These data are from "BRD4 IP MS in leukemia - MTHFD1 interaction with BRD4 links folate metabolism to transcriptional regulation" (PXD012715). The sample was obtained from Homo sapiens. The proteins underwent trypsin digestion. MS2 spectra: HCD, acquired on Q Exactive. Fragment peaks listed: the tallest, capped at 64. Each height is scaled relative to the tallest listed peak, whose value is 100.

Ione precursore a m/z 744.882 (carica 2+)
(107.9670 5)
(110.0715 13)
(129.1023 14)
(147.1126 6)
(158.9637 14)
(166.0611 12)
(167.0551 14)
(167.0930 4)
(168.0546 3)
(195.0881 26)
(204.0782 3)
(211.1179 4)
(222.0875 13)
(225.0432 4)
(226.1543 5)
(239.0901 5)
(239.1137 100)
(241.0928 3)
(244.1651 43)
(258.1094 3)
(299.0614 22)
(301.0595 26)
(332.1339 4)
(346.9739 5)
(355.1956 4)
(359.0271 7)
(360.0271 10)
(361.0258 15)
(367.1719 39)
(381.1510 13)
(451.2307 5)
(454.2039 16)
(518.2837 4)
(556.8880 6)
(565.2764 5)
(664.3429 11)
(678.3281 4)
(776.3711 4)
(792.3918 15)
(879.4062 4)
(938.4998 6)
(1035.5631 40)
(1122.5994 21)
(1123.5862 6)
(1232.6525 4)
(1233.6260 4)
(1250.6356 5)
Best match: THQSPPQQNVQPK
Probability correct: 99%
Elemental formula: C63H101N21O21; Matched intensity: 59%; Bond coverage: 7 of 12; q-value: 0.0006; Protein: Bromodomain-containing protein 4 (BRD4, O60885); Organism: Homo sapiens; Specificity: one end was not made by the enzyme
Explained peaks:
* 110.0715 = immonium H
* 129.1023 = y1-H2O
* 147.1126 = y1
* 211.1179 = a2
* 226.1543 = y2-H2O
* 239.1137 = b2
* 244.1651 = y2
* 355.1956 = y3-NH3
* 367.1719 = b3
* 451.2307 = internal PPQQ
* 454.2039 = b4
* 518.2837 = y9++
* 565.2764 = internal PPQQN
* 664.3429 = internal PPQQNV
* 776.3711 = b7
* 938.4998 = y8
* 1035.5631 = y9
* 1122.5994 = y10
* 1232.6525 = y11-H2O
* 1233.6260 = y11-NH3
* 1250.6356 = y11